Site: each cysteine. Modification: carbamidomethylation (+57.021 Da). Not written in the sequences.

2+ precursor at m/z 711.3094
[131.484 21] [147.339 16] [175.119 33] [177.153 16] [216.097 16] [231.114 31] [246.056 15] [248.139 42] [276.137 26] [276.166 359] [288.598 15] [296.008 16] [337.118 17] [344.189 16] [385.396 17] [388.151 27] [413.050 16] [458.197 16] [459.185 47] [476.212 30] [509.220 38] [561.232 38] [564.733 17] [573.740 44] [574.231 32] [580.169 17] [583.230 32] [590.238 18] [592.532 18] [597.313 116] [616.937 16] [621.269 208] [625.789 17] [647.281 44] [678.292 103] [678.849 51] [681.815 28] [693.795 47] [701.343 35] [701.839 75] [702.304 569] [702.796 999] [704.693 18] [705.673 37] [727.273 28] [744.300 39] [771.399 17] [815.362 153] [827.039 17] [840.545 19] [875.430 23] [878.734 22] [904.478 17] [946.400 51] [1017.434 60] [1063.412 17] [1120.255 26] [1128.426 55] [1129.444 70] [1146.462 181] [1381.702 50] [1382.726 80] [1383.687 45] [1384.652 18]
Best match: QFEAMHGTEDTR, probability 0.99
Modified residues: none
Theoretical neutral mass: 1420.6041 Da
Backbone bonds with an ion: 8 of 11
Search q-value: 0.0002
Species: Schizosaccharomyces pombe
Order not shown by the fragments: G7-D10
Fragment matches: 175.119 y1, 248.139 a2, 276.137 b2, 276.166 y2, 388.151 b3-17, 458.197 b4-18, 459.185 b4-17, 476.212 b4, 509.220 y9(2+), 564.733 b10-18(2+), 573.740 b10(2+), 590.238 b5-17, 647.281 y11(2+), 678.292 y6, 702.304 precursor-18(2+), 702.796 precursor-17(2+), 727.273 b6-17, 744.300 b6, 815.362 y7, 946.400 y8, 1017.434 y9, 1128.426 b10-18, 1129.444 b10-17, 1146.462 b10

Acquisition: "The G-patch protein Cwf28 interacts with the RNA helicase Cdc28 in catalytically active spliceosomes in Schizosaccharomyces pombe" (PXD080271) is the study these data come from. Source species: Schizosaccharomyces pombe. The study asks which proteins associate with the essential fission yeast G-patch protein Cwf28, to place it within the spliceosome. Native Cwf28-containing complexes were isolated by tandem affinity purification from a TAP-tagged strain and identified by LC-MS/MS. Two biological replicates were each measured in technical duplicate, with no control pulldown. Sample details: strain: h- cwf28-TAP::KanMX4; genotype: Cwf28 C-terminally TAP-tagged; material: tandem affinity purification eluate from cells; treatment: bait: Cwf28-TAP; medium: YE + 5S, 32 °C; extract: tandem affinity purification, tryptic digest. Peptides were generated by digestion with trypsin. Spectra were acquired by HCD fragmentation; the instrument was LTQ Orbitrap Elite.